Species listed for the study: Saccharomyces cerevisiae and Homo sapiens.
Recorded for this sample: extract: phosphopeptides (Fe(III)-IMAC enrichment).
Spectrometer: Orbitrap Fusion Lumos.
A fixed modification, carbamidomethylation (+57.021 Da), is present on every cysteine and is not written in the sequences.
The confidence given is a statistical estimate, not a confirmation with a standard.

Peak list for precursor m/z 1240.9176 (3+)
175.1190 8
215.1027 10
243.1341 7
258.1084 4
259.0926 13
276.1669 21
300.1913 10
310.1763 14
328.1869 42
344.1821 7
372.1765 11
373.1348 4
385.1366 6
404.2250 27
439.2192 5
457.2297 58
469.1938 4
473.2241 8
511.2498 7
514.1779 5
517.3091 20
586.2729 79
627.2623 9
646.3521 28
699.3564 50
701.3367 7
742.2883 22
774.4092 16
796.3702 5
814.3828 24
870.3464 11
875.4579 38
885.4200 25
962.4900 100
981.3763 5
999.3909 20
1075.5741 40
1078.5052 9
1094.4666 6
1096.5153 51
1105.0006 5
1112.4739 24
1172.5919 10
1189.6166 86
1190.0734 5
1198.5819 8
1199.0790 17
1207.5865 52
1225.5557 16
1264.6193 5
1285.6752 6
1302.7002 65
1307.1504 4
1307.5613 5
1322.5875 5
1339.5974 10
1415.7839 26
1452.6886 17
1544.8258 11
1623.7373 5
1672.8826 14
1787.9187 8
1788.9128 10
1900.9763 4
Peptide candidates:
* (ac)-ATLEELDAQT(ph)LPGDDELDQEILNLSTQELQTR (confidence 99%)
Calculated mass: 3719.7303 Da; Precursor error: +0.2 ppm; Share of listed intensity explained: 84%; Neutral mass: 3719.731 Da; Order taken from the database: A1-T2, Q9-L11, P12-L17
Peaks accounted for: y1 = 175.1190; y2 = 276.1669; y3 = 404.2250; y4 = 517.3091; y5 = 646.3521; y6 = 774.4092; y7 = 875.4579; y8 = 962.4900; y9 = 1075.5741; y10 = 1189.6166; y11 = 1302.7002; y12 = 1415.7839; y13 = 1544.8258; y14 = 1672.8826; y15 = 1787.9187; y21(2+) = 1207.5865; b2 = 215.1027; b3 = 328.1869; b4 = 457.2297; b5 = 586.2729; b6 = 699.3564; b7 = 814.3828; b8 = 885.4200; y10-NH3 = 1172.5919; y11-NH3 = 1285.6752; y21-H2O(2+) = 1198.5819; y21-NH3(2+) = 1199.0790; b3-H2O = 310.1763; b4-H2O = 439.2192; b7-H2O = 796.3702; b10-H3PO4 = 1096.5153; a3 = 300.1913; int(LE) = 243.1341; int(QE) = 258.1084; int(EE) = 259.0926; int(TLE) = 344.1821; int(LEE) = 372.1765; int(DQE) = 373.1348; int(PGDD) = 385.1366; int(TLEE) = 473.2241; int(PGDDE) = 514.1779; int(PGDDEL) = 627.2623; y15 isotope = 1788.9128